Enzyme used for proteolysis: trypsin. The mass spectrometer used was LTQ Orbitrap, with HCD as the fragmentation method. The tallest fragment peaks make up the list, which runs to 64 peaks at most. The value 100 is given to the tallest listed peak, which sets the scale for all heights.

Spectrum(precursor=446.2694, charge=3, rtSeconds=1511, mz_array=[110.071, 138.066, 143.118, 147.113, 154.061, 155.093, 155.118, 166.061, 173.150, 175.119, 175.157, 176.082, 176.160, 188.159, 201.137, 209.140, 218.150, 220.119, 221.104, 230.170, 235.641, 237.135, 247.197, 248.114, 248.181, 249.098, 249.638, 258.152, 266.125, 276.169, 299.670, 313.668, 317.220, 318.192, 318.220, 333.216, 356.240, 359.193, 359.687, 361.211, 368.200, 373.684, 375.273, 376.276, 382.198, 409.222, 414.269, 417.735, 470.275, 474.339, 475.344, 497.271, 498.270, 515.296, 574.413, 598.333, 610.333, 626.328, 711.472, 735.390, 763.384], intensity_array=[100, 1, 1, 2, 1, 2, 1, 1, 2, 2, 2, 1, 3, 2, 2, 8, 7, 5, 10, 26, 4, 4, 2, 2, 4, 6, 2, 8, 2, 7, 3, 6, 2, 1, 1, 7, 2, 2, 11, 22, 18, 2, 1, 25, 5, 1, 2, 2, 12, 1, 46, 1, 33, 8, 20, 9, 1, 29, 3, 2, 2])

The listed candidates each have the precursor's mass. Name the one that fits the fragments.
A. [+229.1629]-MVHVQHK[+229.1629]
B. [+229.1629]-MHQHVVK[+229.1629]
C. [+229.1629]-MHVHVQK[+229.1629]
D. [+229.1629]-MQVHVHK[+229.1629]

Candidate B.

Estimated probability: 0.99
Fragment annotation: 376.28 (y1), 475.34 (y2), 574.41 (y3), 711.47 (y4), 356.24 (y4++), 361.21 (b1), 498.27 (b2), 249.64 (b2++), 626.33 (b3), 313.67 (b3++), 763.38 (b4), 382.20 (b4++), 373.68 (b4-NH3++), 333.22 (a1), 470.28 (a2), 598.33 (a3), 735.39 (a4), 209.14 (HV-CO internal), 237.14 (HV internal), 266.13 (HQ internal), 110.07 (Imm-H), 230.17 (cleaved tag)